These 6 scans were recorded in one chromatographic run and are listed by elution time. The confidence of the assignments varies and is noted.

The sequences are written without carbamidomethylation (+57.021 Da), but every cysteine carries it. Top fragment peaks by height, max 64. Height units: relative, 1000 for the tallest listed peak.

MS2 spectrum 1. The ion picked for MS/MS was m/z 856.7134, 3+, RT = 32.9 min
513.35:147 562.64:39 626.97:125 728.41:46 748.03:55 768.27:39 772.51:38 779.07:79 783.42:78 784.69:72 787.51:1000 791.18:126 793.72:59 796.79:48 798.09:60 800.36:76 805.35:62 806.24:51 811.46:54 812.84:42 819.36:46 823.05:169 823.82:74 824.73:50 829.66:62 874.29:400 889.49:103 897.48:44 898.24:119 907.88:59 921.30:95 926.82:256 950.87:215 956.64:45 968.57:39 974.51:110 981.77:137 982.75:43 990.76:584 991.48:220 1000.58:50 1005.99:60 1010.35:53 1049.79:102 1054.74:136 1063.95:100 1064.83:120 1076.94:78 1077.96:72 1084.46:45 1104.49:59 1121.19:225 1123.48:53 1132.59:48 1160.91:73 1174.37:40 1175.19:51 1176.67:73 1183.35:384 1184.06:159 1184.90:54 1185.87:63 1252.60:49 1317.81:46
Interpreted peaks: y9 = 1123.48 | y10 = 1252.60 | y10(2+) = 626.97 | y13(2+) = 798.09 | y16(2+) = 990.76 | y17(2+) = 1063.95 | y18(2+) = 1121.19 | y20(3+) = 823.05 | b8 = 974.51 | b17(2+) = 1076.94 | b19(2+) = 1183.35 | y5-17 = 513.35 | y8-18 = 991.48
Match: TPENFPCKNLDENYCRNPDGK [0.90]
Mods: only the fixed ones; Intensity explained: 31%

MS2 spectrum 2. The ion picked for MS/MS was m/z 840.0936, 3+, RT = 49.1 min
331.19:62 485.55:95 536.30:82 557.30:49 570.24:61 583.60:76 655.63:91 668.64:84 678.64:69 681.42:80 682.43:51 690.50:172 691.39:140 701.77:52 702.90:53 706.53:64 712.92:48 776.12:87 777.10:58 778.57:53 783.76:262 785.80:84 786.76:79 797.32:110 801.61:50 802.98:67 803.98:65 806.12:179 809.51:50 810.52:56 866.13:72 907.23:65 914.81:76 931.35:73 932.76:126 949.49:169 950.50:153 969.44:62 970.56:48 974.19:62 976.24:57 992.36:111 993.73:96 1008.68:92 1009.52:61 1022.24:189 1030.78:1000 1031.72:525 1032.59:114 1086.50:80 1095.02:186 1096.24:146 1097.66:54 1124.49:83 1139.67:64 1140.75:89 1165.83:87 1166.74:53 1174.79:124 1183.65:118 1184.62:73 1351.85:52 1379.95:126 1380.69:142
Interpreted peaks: y4 = 536.30 | y6 = 706.53 | y8 = 949.49 | y10 = 1183.65 | y12 = 1379.95 | y12(2+) = 690.50 | y16(2+) = 932.76 | y18(2+) = 1030.78 | y19(2+) = 1095.02 | y20(2+) = 1174.79 | y20(3+) = 783.76 | b3 = 331.19 | b10 = 1139.67 | b12(2+) = 668.64 | b14(2+) = 785.80 | b16(2+) = 907.23 | b18(2+) = 992.36 | b20(2+) = 1124.49 | y10 13C = 1184.62
Match: AVCKPVRCPAPVSFENGIYTPR [0.99]
Mods: only the fixed ones; Intensity explained: 43%

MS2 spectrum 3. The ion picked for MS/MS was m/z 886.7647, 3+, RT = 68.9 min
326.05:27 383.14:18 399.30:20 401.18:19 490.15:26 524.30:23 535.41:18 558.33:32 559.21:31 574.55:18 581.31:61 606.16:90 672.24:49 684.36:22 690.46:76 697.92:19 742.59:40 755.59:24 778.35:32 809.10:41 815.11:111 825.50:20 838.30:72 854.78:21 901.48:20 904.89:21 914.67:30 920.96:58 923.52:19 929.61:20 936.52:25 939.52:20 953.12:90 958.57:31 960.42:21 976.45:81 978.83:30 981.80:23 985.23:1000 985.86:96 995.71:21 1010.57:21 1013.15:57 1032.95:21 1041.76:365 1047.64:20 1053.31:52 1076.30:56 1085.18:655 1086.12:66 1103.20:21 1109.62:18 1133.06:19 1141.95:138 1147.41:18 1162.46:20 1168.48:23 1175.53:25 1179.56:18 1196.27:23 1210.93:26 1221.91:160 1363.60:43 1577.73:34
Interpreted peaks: y4 = 524.30 | y10(2+) = 606.16 | y16(2+) = 936.52 | y17(2+) = 985.23 | y18(2+) = 1041.76 | y19(2+) = 1085.18 | y20(2+) = 1141.95 | y21(2+) = 1221.91 | y21(3+) = 815.11 | b4 = 490.15 | b6 = 690.46 | b6-18 = 672.24 | y17-17(2+) or y17-18(2+) = 976.45
Match: TDCLSLPSFENAIPM[+15.9949]GEKKDVYK [0.90]
Mods: oxidation on M15; Intensity explained: 63%

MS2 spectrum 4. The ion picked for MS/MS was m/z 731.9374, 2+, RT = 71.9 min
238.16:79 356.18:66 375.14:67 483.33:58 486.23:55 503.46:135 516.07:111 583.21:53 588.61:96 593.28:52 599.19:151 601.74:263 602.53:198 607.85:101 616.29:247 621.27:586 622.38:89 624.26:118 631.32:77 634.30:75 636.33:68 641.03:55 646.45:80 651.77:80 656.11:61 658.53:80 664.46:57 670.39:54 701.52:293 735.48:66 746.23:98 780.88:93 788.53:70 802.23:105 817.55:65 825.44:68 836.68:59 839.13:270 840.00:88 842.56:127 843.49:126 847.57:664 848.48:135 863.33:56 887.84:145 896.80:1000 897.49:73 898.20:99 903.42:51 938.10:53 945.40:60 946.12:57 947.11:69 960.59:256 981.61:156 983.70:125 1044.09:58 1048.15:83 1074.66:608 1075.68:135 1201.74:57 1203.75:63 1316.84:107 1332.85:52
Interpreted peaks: y5 = 621.27 | y7 = 847.57 | y8 = 960.59 | y9 = 1074.66 | y11(2+) = 658.53 | b4 = 503.46 | b5 = 616.29 | b7 = 842.56 | b10 = 1201.74 | b11 = 1316.84 | b4-17 = 486.23 | b5-17 = 599.19 | b7-17 = 825.44 | a5 = 588.61 | a6 = 701.52 | y10(2+) or b10(2+) = 601.74 | y5 13C = 622.38 | y7 13C = 848.48 | y9 13C = 1075.68
Match: FLKNIILPVYDK [0.99]
Mods: none; Intensity explained: 47%

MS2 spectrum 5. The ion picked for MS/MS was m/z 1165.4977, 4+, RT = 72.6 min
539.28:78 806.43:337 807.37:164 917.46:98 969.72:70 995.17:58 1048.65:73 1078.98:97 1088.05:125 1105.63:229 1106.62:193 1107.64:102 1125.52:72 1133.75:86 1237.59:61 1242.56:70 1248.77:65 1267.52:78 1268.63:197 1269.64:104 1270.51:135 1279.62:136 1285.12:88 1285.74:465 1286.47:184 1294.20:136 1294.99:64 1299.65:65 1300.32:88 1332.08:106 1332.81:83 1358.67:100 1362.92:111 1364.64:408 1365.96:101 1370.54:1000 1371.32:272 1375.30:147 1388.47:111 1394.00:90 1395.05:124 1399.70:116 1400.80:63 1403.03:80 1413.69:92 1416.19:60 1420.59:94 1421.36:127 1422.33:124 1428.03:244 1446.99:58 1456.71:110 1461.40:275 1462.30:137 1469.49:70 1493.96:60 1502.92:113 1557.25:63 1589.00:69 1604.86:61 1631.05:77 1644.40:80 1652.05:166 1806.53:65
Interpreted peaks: y4 = 539.28 | y7 = 806.43 | y9 = 1048.65 | y10 = 1105.63 | y11 = 1268.63 | y12 = 1399.70 | y25(2+) = 1469.49 | y36(3+) = 1394.00 | y38(3+) = 1461.40 | b22(2+) = 1294.20 | b23(2+) = 1362.92 | b27(2+) = 1557.25 | b28(2+) = 1631.05 | b31(2+) = 1806.53 | y8-17 = 917.46 | b22-18(2+) = 1285.12 | y7 13C = 807.37 | y11 13C = 1269.64 | y12 13C = 1400.80
Match: MFTTAPDQVDKEDEDFQESNKMHSMNGFMYGNQPGLTMCK [0.90]
Mods: only the fixed ones; Intensity explained: 28%

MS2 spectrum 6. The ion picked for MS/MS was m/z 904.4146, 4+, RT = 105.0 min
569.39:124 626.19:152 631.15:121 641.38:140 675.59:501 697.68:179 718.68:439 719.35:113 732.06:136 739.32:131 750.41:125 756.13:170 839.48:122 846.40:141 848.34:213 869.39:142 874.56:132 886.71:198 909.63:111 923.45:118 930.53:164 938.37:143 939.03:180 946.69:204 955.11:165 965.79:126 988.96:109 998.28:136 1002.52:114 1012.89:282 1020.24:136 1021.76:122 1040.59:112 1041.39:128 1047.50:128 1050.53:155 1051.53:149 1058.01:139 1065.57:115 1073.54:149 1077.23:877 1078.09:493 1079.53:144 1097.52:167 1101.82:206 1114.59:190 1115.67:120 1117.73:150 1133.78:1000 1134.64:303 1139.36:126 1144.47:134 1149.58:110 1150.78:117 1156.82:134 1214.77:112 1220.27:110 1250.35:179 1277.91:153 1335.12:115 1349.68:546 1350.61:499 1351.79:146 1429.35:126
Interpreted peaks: y7 = 846.40 | y11 = 1349.68 | b16(2+) = 939.03 | b18(2+) = 1077.23 | b19(2+) = 1133.78 | y5 or y9(2+) = 569.39 | b17(3+) or y11(2+) = 675.59 | b18(3+) or b12(2+) = 718.68 | y12(2+) or y6 = 732.06 | y11 13C = 1350.61
Match: MRKDDIMLDEGMLQSLM[+15.9949]ELPDQYNYGMYAK [0.45]; MRKDDIM[+15.9949]LDEGMLQSLMELPDQYNYGMYAK [0.15]; M[+15.9949]RKDDIMLDEGMLQSLMELPDQYNYGMYAK [0.15]; MRKDDIMLDEGM[+15.9949]LQSLMELPDQYNYGMYAK [0.10]

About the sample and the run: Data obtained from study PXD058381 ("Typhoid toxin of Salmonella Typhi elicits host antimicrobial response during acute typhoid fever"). The material is from Homo sapiens. Peptides were generated by digestion with trypsin. Mass spectrometer: LTQ Orbitrap Elite. Fragmentation method: CID. Fragment tolerance: 0.5 m/z.